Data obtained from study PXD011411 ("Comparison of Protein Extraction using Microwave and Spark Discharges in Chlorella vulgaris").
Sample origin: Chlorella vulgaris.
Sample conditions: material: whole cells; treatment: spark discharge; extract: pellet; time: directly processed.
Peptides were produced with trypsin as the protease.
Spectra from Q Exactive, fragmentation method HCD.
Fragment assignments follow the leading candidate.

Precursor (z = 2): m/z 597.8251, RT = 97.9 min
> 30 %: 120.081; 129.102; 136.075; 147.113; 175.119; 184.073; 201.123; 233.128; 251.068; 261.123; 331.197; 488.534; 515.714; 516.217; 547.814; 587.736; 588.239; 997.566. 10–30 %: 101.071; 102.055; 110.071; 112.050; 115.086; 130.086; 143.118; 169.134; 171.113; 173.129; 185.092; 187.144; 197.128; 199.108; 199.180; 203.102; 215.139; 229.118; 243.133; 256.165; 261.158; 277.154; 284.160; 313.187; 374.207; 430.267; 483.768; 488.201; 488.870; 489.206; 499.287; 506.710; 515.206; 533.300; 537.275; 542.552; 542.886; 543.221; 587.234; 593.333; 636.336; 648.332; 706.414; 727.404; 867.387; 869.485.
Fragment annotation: y(1)-H2O 129.102; y(1)-NH3 130.086; Imm-Y 136.075; y(1) 147.113; a(2) 201.123; b(2) 229.118; internal-VPS 284.160; y(3)-H2O 313.187; y(3) 331.197; internal-IPY 374.207; y(4) 430.267; y(8)²⁺ 483.768; internal-PYIY 537.275; y(5) 593.333; internal-PYIYV 636.336; y(6) 706.414; y(7) 869.485
Likeliest peptide: DIPYIYVPSK
Estimated confidence: 0.99
Lower-ranked matches: none
Modifications: none | Molecular formula: C58H87N11O16 | Theoretical neutral mass: 1193.6332 Da | Backbone bonds with an ion: 7 of 9 | Source protein: H/ACA ribonucleoprotein complex subunit 2 (D9Q98_001613, A0A9D4TUX1) | Location: 122-131 | Taxon: Chlorella vulgaris | Measured neutral mass: 1193.636 Da | Residues whose order the peaks leave open: D1-I2, P8-S9